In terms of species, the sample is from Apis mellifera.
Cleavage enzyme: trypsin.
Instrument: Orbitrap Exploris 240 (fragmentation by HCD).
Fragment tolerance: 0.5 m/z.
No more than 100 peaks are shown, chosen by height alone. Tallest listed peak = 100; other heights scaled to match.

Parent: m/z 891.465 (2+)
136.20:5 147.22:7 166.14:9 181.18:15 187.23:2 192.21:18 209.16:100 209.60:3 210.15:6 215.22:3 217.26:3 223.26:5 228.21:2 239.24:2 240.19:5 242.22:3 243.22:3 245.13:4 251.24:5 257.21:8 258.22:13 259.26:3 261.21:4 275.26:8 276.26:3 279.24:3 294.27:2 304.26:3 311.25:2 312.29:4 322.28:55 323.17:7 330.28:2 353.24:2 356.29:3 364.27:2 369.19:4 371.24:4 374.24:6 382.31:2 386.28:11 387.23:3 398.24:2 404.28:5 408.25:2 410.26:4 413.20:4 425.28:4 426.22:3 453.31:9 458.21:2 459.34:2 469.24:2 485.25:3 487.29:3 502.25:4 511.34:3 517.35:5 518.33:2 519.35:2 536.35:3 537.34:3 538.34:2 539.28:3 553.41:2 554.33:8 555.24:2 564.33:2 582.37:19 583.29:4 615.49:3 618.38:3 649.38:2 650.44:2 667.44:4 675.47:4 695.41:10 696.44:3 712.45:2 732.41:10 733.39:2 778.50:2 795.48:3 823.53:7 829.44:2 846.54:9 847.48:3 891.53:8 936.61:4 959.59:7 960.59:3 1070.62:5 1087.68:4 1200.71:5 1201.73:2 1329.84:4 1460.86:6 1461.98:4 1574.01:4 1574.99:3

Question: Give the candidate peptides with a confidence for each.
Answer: AHIMEIQLNGGTIEQK
Posterior probability: 0.99

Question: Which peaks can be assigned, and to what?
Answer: 209.16 [b2]; 322.28 [b3]; 582.37 [b5]; 192.21 [b2-NH3]; 181.18 [a2]; 258.22 [y2-NH3]; 386.28 [y3-H2O]; 695.41 [b6]; 732.41 [y7]; 453.31 [b4]; 846.54 [y8]; 554.33 [a5]; 275.26 [y2]; 257.21 [y2-H2O]; 823.53 [b7]; 147.22 [y1]; 959.59 [y9]; 1460.86 [y13]; 404.28 [y3]; 1070.62 [y10-NH3]; 517.35 [y4]; 1200.71 [y11]; 425.28 [a4]; 583.29 [b5 M+1]; 1461.98 [y13 M+1]; 667.44 [a6]; 936.61 [b8]; 1087.68 [y10]; 675.47 [y6]; 1329.84 [y12]; 1574.01 [y14]; 304.26 [b3-H2O]; 618.38 [y5]; 847.48 [y8 M+1]; 960.59 [y9 M+1]; 1574.99 [y14 M+1]; 696.44 [b6 M+1]; 795.48 [a7]; 564.33 [b5-H2O]; 733.39 [y7 M+1]; 1201.73 [y11 M+1]; 518.33 [y4 M+1]; 294.27 [a3]

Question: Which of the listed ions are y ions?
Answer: y1, y2, y3, y4, y5, y6, y7, y8, y9, y10, y11, y12, y13 and y14.

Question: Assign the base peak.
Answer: m/z 209.16 is due to b2, that is, the first 2 residues (AH), charge 1+.

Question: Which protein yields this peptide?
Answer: 60S ribosomal protein L3 (LOC552445, A0A7M7TG21), residues 178 to 193.